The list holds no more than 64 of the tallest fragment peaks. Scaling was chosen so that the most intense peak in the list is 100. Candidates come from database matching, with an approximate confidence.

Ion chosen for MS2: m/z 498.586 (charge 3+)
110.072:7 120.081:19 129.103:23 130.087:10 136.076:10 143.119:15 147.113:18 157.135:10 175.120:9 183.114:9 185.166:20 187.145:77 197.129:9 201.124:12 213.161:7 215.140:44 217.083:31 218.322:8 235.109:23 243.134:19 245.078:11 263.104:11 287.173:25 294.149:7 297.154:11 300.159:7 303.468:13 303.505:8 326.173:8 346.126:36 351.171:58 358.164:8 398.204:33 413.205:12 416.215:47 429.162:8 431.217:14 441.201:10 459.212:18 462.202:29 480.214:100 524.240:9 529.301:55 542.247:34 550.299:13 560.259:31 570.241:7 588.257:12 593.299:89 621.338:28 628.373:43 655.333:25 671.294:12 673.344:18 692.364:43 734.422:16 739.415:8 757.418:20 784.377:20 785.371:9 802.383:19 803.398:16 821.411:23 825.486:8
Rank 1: TLTDELEVIEGM(ox)K [99%]
Chemical formula: C63H108N14O25S
Monoisotopic mass: 1492.7331 Da
Bonds covered: 10 of 12
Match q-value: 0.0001
From protein: Heat shock protein 60A (Hsp60A, O02649)
Organism: Drosophila melanogaster
Neutral mass: 1492.736 Da
Residues whose order the peaks leave open: T1-L2, T3-D4
Peak annotations: 147.113 = y1, 294.149 = y2, 351.171 = y3, 480.214 = y4, 593.299 = y5, 297.154 = y5^2, 692.364 = y6, 821.411 = y7, 215.140 = b2, 431.217 = b4, 560.259 = b5, 673.344 = b6, 802.383 = b7, 129.103 = y1-18, 130.087 = y1-17, 287.173 = y3-64, 416.215 = y4-64, 462.202 = y4-18, 529.301 = y5-64, 628.373 = y6-64, 803.398 = y7-18, 197.129 = b2-18, 413.205 = b4-18, 542.247 = b5-18, 655.333 = b6-18, 784.377 = b7-18, 187.145 = a2, 185.166 = internal VI-28, 213.161 = internal VI, 217.083 = internal TD, 243.134 = internal EL, 245.078 = internal DE, 300.159 = internal IEG, 346.126 = internal TDE, 358.164 = internal DEL, 459.212 = internal LTDE

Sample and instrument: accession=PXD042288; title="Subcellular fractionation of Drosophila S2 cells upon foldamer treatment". The specimen is from Drosophila melanogaster. The protease used was trypsin. Setup: Q Exactive HF, HCD.